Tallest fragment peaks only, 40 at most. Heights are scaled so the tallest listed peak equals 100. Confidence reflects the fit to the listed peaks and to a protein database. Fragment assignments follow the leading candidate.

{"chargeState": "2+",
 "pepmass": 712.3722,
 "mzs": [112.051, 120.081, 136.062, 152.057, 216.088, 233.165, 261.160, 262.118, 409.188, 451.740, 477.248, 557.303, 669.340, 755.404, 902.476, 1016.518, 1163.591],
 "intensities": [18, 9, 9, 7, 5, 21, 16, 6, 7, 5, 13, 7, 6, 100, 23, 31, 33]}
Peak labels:
557.303	y5
755.404	y7
902.476	y8
451.740	y8++
1016.518	y9
1163.591	y10
261.160	b2
669.340	b5
233.165	a2
262.118	int(FN)
409.188	int(FFN)
120.081	imm F
Sequence: LFFNFPTPEGVR (prob. 90%)
Theoretical neutral mass: 1422.7296 Da; Mass error: +0.2 ppm; Explained intensity: 84%; Bond coverage: 5 of 11; Taxon: Exaiptasia diaphana; Specificity: one end was not made by the enzyme; Residues whose order the peaks leave open: L1-F2, P6-T7, P8-R12

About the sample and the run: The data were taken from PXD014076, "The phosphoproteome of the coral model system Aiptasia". Sample: Exaiptasia diaphana. Conditions of this sample: material: whole anemones; extract: TiO2 phosphopeptide enrichment after high pH fractionation. Enzymatic digestion was performed using trypsin. Where isotope peaks gave a fragment's charge, it was converted to its singly charged m/z.